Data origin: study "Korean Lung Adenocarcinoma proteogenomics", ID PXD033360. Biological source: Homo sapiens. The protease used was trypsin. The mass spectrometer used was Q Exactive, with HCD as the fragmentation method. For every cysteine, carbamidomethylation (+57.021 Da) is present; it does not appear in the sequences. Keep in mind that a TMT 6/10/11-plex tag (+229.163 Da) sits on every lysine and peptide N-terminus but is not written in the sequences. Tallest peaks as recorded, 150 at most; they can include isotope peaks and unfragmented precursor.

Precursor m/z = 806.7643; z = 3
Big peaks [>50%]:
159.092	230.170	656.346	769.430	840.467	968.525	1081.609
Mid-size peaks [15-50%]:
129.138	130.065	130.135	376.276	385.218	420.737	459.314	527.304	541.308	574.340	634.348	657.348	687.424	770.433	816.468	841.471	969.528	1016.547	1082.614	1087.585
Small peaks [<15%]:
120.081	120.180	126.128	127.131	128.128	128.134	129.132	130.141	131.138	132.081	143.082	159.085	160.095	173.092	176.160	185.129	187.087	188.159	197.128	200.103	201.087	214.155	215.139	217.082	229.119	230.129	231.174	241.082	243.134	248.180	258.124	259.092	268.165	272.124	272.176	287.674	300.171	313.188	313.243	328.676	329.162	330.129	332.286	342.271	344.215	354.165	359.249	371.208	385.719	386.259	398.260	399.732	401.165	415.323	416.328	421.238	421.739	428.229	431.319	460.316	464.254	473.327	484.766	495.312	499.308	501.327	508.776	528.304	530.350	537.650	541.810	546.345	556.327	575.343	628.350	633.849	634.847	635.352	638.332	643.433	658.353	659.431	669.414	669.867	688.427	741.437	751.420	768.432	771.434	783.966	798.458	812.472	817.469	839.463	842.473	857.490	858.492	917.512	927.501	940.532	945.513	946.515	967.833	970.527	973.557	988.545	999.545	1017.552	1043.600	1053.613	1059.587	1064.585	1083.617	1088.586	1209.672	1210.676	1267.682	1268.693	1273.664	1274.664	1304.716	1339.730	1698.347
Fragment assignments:
tag reporter	126.13
tag reporter	127.13
tag reporter	128.13
tag reporter	128.13
tag reporter	129.13
tag reporter	129.14
tag reporter	130.14
tag reporter	130.14
tag reporter	131.14
int(AA)	143.08
immonium W	159.09
immonium W iso1	160.10
int(AE-CO)	173.09
int(LA)	185.13
int(AQ)	200.10
int(AE)	201.09
int(EL-CO)	215.14
int(LD)	229.12
int(WA-CO)	230.13
tag ion	230.17
tag ion iso1	231.17
int(EE-H2O)	241.08
int(EL)	243.13
int(WA)	258.12
int(EE)	259.09
int(AAE)	272.12
int(LW-CO)	272.18
int(LW)	300.17
int(LAQ)	313.19
int(WAA)	329.16
int(AEE)	330.13
y1-NH3	359.25
int(LWA)	371.21
y1	376.28
b2	398.26
int(AAEE)	401.17
int(QLW)	428.23
y2-CH4SO	459.31
y2-CH4SO iso1	460.32
a3	499.31
b3	527.30
b3 iso1	528.30
y3-CH4SO	574.34
y3-CH4SO iso1	575.34
a4	628.35
y3	638.33
b4	656.35
b4 iso1	657.35
b4 iso2	658.35
y4-CH4SO	687.42
y4-CH4SO iso1	688.43
a5	741.44
y4	751.42
b5	769.43
b5 iso1	770.43
b5 iso2	771.43
a6	812.47
y5-CH4SO	816.47
y5-CH4SO iso1	817.47
b6	840.47
b6 iso1	841.47
b6 iso2	842.47
a7	940.53
y6-CH4SO	945.51
y6-CH4SO iso1	946.52
b7	968.53
b7 iso1	969.53
b7 iso2	970.53
y7-CH4SO	1016.55
y7-CH4SO iso1	1017.55
a8	1053.61
b8-NH3	1064.59
b8	1081.61
b8 iso1	1082.61
b8 iso2	1083.62
y8-CH4SO	1087.59
y8-CH4SO iso1	1088.59
b9	1267.68
b9 iso1	1268.69
y9-CH4SO	1273.66
y9-CH4SO iso1	1274.66
Best hit: PAEELAQLWAAEELDM(ox)K [90%]
Mods: oxidation on M16
Molecular formula: C102[13C]8H174N22[15N]2O34S
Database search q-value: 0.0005
Protein: Aminopeptidase B (RNPEP, Q9H4A4)
Organism: Homo sapiens
Observed mass: 2417.271 Da